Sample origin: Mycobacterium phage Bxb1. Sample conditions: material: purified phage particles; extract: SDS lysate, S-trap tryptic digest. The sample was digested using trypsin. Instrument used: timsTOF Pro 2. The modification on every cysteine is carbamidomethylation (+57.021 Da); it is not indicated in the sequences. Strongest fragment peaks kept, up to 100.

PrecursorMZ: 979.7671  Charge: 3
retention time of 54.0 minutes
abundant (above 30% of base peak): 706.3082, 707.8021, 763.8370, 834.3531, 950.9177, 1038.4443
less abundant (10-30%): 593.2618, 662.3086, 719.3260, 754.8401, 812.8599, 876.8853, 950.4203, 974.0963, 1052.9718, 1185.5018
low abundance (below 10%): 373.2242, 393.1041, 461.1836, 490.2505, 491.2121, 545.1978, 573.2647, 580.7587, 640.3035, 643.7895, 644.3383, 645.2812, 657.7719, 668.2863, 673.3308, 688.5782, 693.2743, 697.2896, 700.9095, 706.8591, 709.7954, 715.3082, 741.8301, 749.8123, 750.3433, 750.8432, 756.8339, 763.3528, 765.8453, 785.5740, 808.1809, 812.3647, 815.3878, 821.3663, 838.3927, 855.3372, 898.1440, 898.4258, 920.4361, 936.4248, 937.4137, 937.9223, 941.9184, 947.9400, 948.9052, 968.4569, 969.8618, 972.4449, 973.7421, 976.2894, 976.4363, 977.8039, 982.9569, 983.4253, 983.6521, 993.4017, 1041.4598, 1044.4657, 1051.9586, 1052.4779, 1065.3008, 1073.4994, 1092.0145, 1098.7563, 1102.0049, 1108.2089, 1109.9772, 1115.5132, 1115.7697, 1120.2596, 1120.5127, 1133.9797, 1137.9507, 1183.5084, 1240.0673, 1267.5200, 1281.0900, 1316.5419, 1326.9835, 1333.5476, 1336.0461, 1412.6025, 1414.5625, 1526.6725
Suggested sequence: TGWDLVGHTSEDDLPEFGFDGGDSEVR
Confidence in the match: 0.90
PTMs: none
Formula: C127H181N33O48
Precursor error: +2.0 ppm
Matched intensity: 50%
Protein's organism: Mycobacterium phage
Peak labels: 706.3082 y13²⁺, 763.8370 b14²⁺, 1038.4443 y10, 834.3531 y8, 950.9177 b17²⁺ 13C, 876.8853 b16²⁺, 719.3260 y7, 593.2618 y11²⁺, 950.4203 b17²⁺, 754.8401 b14-H2O²⁺, 662.3086 y6, 812.8599 b15²⁺ 13C, 1185.5018 y11, 974.0963 precursor-NH3³⁺, 573.2647 b5, 1109.9772 b20²⁺, 491.2121 y9²⁺, 812.3647 b15²⁺, 1526.6725 b14, 645.2812 y6-NH3